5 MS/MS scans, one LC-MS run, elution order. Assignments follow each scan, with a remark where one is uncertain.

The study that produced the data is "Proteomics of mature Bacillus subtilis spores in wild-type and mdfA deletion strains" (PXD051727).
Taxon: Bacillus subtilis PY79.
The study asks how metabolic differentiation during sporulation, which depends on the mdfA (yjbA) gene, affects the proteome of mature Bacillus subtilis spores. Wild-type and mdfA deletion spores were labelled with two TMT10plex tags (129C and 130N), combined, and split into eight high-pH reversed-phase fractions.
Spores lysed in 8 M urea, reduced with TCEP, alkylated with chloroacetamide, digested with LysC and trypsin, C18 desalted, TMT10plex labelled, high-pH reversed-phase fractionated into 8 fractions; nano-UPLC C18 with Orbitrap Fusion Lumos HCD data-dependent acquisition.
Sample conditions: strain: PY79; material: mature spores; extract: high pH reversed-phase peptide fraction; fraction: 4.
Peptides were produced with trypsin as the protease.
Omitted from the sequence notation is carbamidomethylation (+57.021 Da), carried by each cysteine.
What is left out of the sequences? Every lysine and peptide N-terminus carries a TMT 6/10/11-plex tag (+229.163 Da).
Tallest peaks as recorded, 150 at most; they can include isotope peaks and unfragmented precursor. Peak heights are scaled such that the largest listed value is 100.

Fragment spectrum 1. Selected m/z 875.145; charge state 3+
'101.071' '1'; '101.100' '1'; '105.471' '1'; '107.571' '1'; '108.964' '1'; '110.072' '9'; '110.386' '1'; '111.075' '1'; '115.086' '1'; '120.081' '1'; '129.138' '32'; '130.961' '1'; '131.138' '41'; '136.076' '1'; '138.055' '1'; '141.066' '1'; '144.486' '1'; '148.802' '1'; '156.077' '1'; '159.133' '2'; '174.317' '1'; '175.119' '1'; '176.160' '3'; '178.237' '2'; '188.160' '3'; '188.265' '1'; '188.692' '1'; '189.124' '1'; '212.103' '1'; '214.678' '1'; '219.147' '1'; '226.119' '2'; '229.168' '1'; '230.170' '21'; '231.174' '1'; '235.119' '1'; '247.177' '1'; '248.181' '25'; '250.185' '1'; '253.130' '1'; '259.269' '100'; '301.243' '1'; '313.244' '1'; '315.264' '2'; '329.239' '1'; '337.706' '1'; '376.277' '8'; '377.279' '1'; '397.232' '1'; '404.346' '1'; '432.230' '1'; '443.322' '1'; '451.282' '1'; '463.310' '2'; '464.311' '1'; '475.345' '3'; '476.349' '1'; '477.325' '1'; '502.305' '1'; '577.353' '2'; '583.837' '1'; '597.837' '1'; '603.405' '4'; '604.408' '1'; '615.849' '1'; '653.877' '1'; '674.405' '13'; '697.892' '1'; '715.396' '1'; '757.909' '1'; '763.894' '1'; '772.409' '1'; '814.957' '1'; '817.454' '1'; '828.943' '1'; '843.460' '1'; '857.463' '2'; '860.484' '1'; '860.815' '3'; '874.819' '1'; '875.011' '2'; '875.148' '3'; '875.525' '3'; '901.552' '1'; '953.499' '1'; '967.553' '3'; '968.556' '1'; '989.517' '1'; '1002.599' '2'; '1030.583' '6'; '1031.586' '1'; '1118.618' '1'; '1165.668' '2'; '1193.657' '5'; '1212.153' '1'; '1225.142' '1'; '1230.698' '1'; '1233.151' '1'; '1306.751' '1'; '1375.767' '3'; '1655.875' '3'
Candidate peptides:
  GKEQEYLSFDGVHPNSK isolated at M+1 0.99
Matched intensity: 44%
Source protein: Spore germination lipase LipC (lipC, P42969)
Protein's organism: Bacillus subtilis
Assigned peaks: 101.071 is immonium Q | 110.072 is immonium H | 111.075 is immonium H M+1 | 120.081 is immonium F | 129.138 is reporter | 131.138 is reporter | 136.076 is immonium Y | 230.170 is tag ion | 231.174 is tag ion M+1 | 337.706 is y4++ | 376.277 is y1 | 377.279 is y1 M+1 | 397.232 is y5-H2O++ | 451.282 is b4++ | 463.310 is y2 | 464.311 is y2 M+1 | 577.353 is y3 | 653.877 is b7++ | 674.405 is y4 | 715.396 is y11++ | 874.819 is precursor+++ | 875.148 is precursor+++ M+1 | 901.552 is b4 | 967.553 is y7 | 968.556 is y7 M+1 | 1165.668 is a6 | 1193.657 is b6 | 1306.751 is b7 | 1375.767 is b8-H2O | 1655.875 is b10

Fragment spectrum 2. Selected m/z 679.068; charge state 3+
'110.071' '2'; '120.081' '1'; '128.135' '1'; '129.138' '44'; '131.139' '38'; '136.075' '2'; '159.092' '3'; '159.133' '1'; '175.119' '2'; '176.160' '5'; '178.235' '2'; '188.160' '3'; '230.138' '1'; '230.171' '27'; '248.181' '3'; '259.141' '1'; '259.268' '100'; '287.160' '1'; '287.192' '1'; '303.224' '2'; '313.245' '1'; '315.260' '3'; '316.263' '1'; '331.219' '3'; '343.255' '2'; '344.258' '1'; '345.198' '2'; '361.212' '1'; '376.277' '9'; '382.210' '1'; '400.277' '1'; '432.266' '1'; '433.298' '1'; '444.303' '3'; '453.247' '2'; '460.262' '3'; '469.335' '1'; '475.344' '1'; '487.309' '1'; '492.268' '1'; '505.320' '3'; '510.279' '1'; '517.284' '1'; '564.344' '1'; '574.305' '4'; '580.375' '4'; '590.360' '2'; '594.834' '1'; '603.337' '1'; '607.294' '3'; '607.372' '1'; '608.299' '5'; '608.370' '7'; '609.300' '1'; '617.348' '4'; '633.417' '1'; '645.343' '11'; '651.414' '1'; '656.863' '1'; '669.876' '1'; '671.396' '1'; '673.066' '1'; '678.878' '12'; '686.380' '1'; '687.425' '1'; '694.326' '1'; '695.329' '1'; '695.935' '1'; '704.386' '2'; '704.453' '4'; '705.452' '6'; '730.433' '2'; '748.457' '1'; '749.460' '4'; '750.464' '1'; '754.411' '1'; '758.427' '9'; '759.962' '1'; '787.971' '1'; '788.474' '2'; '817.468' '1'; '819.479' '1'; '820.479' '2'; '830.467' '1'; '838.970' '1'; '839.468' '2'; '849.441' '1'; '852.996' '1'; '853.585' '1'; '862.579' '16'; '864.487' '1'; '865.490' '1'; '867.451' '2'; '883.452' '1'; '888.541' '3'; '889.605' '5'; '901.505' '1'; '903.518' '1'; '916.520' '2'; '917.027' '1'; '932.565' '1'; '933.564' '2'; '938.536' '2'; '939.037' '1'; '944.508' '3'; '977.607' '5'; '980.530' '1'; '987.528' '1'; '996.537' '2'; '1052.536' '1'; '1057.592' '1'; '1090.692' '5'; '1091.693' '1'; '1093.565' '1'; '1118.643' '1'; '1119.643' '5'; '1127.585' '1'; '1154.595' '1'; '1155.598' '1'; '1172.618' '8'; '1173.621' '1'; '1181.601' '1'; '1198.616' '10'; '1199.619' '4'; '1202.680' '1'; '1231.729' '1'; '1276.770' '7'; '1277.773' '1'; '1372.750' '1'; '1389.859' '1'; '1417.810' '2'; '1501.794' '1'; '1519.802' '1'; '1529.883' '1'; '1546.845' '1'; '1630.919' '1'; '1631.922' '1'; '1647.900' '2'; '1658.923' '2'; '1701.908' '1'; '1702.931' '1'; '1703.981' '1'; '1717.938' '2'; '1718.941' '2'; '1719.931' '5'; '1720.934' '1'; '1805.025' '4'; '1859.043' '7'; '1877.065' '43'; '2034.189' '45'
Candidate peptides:
  TEGGAIWLDKEK isolated at M+1 0.99
Matched intensity: 44%
Source protein: Tyrosine--tRNA ligase 1 (tyrS1, P22326)
Protein's organism: Bacillus subtilis
Assigned peaks: 128.135 is reporter | 129.138 is reporter | 131.139 is reporter | 159.092 is immonium W | 230.171 is tag ion | 303.224 is a1 | 331.219 is b1 | 376.277 is y1 | 432.266 is a2 | 460.262 is b2 | 487.309 is y2-H2O | 505.320 is y2 | 517.284 is b3 | 574.305 is b4 | 617.348 is a5 | 645.343 is b5 | 673.066 is precursor-NH3+++ | 730.433 is a6 | 758.427 is b6 | 787.971 is y10++ | 788.474 is y10++ M+1 | 862.579 is y3 | 944.508 is b7 | 977.607 is y4 | 1057.592 is b8 | 1090.692 is y5 | 1091.693 is y5 M+1 | 1172.618 is b9 | 1173.621 is b9 M+1 | 1276.770 is y6 | 1277.773 is y6 M+1 | 1389.859 is y7 | 1529.883 is b10 | 1630.919 is a11 | 1631.922 is a11 M+1 | 1658.923 is b11 | 1703.981 is y11 | 2034.189 is precursor

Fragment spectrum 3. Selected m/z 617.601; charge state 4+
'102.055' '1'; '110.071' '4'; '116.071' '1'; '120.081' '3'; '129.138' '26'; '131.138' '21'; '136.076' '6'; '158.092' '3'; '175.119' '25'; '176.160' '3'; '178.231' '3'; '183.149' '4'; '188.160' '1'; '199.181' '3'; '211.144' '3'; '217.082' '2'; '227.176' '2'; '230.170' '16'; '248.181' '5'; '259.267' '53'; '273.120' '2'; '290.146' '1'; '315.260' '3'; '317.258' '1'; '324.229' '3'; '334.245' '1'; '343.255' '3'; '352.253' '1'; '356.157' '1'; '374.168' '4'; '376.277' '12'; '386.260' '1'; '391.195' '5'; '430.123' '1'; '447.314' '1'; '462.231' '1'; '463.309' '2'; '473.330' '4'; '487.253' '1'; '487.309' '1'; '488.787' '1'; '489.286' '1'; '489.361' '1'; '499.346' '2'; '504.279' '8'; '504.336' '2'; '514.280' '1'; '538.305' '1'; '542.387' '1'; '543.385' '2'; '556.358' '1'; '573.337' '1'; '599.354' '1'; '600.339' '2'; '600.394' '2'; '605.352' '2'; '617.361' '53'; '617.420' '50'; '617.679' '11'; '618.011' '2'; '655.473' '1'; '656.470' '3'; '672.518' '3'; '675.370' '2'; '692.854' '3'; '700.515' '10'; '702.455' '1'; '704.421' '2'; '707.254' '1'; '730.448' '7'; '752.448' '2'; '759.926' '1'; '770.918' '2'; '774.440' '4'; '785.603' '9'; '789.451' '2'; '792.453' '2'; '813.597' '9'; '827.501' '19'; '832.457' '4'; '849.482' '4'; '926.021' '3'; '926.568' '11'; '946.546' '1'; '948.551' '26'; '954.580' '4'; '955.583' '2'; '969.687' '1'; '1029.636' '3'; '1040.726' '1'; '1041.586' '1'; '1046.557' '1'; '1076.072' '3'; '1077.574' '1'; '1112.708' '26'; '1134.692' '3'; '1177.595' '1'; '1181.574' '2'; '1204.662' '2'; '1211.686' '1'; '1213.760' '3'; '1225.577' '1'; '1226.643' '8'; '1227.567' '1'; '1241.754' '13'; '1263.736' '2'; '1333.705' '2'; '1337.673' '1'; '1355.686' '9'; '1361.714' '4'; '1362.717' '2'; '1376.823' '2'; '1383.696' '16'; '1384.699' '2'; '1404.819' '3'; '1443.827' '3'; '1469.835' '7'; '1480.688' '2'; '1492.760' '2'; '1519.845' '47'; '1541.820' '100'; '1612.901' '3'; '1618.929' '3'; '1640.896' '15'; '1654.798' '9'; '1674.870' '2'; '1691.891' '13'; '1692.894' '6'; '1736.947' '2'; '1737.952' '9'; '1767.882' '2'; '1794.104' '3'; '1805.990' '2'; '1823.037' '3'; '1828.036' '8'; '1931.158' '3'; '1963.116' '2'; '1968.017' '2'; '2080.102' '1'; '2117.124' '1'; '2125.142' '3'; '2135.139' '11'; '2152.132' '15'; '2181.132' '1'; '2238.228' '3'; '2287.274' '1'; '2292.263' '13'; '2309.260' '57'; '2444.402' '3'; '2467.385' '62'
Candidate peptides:
  LKLPSDEYDVPLLITDR with a sodium ion in place of a proton (+21.982 Da) (unlocalised) 0.90
Source protein: Laccase (cotA, P07788)
Protein's organism: Bacillus subtilis
Assigned peaks: 129.138 is reporter | 131.138 is reporter | 136.076 is immonium Y | 158.092 is y1-NH3 | 175.119 is y1 | 230.170 is tag ion | 273.120 is y2-NH3 | 290.146 is y2 | 315.260 is a1 | 324.229 is internal PLL | 343.255 is b1 | 374.168 is y3-NH3 | 391.195 is y3 | 430.123 is internal DE[Cation:Na]Y | 447.314 is b4-NH3++ | 487.253 is y4-NH3 | 499.346 is b5++ | 504.279 is y4 | 599.354 is y5-H2O | 600.339 is y5-NH3 | 672.518 is a2 | 700.515 is b2 | 730.448 is y6 | 785.603 is a3 | 813.597 is b3 | 827.501 is y7 | 926.021 is b12++ | 926.568 is y8 | 1112.708 is b6 | 1204.662 is y10 | 1263.736 is b7 | 1337.673 is y11-H2O | 1355.686 is y11 | 1541.820 is b9 | 1612.901 is a10 | 1640.896 is b10 | 1654.798 is y14 | 1737.952 is b11 | 1767.882 is y15 | 2125.142 is y16 | 2467.385 is precursor

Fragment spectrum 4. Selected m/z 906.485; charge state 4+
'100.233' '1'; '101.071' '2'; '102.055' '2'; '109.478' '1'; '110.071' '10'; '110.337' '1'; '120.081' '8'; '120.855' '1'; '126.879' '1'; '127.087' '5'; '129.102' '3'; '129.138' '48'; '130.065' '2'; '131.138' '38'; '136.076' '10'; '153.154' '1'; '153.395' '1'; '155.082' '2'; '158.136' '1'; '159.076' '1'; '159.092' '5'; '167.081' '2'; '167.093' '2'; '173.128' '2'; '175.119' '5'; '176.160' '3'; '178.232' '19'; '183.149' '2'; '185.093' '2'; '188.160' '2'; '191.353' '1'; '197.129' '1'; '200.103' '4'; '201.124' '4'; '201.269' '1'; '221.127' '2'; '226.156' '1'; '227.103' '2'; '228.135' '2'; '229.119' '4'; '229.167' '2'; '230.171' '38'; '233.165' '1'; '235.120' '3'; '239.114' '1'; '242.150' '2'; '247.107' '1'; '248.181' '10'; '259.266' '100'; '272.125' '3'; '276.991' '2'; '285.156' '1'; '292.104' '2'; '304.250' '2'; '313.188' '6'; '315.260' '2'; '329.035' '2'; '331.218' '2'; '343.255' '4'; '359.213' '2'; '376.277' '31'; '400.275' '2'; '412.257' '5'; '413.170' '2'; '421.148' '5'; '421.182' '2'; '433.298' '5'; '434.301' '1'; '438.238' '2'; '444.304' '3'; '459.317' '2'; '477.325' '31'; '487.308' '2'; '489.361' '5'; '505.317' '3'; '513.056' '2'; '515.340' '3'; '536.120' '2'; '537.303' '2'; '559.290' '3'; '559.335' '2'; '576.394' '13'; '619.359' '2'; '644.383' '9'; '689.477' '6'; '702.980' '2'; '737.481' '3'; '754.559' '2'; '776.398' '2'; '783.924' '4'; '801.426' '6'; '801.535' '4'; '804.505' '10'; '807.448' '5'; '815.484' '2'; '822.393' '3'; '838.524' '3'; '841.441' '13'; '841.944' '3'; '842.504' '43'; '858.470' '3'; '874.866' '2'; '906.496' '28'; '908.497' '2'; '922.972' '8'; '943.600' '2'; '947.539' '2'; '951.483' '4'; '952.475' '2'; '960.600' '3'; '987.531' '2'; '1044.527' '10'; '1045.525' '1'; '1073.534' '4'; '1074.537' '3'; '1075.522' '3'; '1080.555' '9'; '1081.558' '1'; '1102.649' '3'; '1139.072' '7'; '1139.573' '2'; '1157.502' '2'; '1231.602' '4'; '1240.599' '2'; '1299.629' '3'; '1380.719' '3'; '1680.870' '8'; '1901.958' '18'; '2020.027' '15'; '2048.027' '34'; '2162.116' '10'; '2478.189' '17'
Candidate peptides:
  LTAEYTGDEKDYGFLNSDLAGVDLVTK isolated at M+1 0.75
  LTAEYTGDEKDYGFLN[Deamidated]SDLAGVDLVTK 0.20
Source protein: D-alanyl-D-alanine carboxypeptidase DacA (dacA, P08750)
Protein's organism: Bacillus subtilis
Assigned peaks, taking the likeliest candidate: 102.055 is immonium E | 120.081 is immonium F | 129.138 is reporter | 131.138 is reporter | 136.076 is immonium Y | 228.135 is internal AGV | 230.171 is tag ion | 242.150 is internal LAG | 272.125 is internal GVD | 315.260 is a1 | 343.255 is b1 | 376.277 is y1 | 444.304 is b2 | 459.317 is y2-H2O | 477.325 is y2 | 515.340 is b3 | 576.394 is y3 | 644.383 is b4 | 689.477 is y4 | 783.924 is b10++ | 804.505 is y5 | 807.448 is b5 | 841.441 is b11++ | 841.944 is b11++ M+1 | 908.497 is b6 | 922.972 is b12++ | 951.483 is b13++ | 960.600 is y7 | 1901.958 is b13 | 2162.116 is b15

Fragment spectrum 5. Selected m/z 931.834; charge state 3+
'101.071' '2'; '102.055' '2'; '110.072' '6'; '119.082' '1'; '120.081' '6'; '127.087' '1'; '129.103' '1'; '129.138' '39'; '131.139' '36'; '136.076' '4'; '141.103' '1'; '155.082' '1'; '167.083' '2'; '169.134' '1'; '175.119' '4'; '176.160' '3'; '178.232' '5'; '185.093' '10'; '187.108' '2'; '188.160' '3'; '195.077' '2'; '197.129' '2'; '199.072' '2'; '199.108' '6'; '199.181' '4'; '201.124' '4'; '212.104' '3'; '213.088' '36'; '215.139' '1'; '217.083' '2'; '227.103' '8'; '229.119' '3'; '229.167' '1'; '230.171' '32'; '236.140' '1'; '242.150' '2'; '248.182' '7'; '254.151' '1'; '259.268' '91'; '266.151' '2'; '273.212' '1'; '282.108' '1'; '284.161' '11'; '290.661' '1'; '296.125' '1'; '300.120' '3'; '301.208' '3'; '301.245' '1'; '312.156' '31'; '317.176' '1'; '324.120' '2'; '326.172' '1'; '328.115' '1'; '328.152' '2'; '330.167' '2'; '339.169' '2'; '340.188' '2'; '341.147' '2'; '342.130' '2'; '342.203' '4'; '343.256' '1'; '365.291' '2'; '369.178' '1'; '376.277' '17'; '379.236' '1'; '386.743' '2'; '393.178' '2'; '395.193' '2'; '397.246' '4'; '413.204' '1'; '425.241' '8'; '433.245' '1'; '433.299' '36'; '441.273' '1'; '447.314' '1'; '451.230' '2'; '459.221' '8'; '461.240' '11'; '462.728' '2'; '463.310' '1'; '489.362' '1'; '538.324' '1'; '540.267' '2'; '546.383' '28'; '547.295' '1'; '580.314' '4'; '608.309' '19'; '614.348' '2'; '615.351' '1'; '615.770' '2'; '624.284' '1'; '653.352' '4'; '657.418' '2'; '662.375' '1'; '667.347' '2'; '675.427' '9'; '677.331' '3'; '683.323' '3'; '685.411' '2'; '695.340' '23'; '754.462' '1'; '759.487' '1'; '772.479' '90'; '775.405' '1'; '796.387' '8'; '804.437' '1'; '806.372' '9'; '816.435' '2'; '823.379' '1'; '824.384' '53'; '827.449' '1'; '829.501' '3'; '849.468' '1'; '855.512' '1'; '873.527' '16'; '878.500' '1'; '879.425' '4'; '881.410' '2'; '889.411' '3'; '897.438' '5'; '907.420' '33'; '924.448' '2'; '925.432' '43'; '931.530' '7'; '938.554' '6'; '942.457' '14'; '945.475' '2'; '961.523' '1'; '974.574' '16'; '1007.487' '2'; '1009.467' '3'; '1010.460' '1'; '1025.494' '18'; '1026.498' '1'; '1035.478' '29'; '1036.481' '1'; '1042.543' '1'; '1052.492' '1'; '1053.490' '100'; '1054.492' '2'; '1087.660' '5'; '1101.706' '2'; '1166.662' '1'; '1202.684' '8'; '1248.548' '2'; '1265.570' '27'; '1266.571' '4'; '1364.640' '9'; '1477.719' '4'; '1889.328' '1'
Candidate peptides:
  ACFSETQPDVLIDLTTPEIGK isolated at M+1 0.99
Matched intensity: 76%
Source protein: 4-hydroxy-tetrahydrodipicolinate reductase (dapB, A3F364)
Protein's organism: Bacillus subtilis
Assigned peaks: 101.071 is immonium Q | 102.055 is immonium E | 120.081 is immonium F | 129.138 is reporter | 131.139 is reporter | 185.093 is internal PD-CO | 197.129 is internal LT-H2O | 199.072 is internal SE-H2O | 199.108 is internal TP | 201.124 is internal ID-CO | 213.088 is internal PD | 215.139 is internal LT | 217.083 is internal SE | 227.103 is internal PE | 229.119 is internal ID | 230.171 is tag ion | 273.212 is a1 | 301.208 is b1 | 312.156 is internal PDV | 328.152 is internal TPE | 330.167 is internal DLT | 340.188 is internal PEI | 341.147 is internal QPD | 342.203 is internal LID | 376.277 is y1 | 386.743 is y5++ | 425.241 is internal PDVL | 433.245 is a2 | 433.299 is y2 | 441.273 is internal DVLI | 461.240 is b2 | 538.324 is internal PDVLI | 546.383 is y3 | 580.314 is a3 | 608.309 is b3 | 653.352 is internal PDVLID | 657.418 is y4-H2O | 667.347 is a4 | 675.427 is y4 | 677.331 is b4-H2O | 695.340 is b4 | 754.462 is y5-H2O | 772.479 is y5 | 796.387 is a5 | 806.372 is b5-H2O | 824.384 is b5 | 855.512 is y6-H2O | 873.527 is y6 | 897.438 is a6 | 907.420 is b6-H2O | 925.432 is b6 | 974.574 is y7 | 1025.494 is a7 | 1026.498 is a7 M+1 | 1035.478 is b7-H2O | 1036.481 is b7-H2O M+1 | 1053.490 is b7 | 1054.492 is b7 M+1 | 1087.660 is y8 | 1202.684 is y9 | 1248.548 is b9-NH3 | 1265.570 is b9 | 1266.571 is b9 M+1 | 1364.640 is b10 | 1477.719 is b11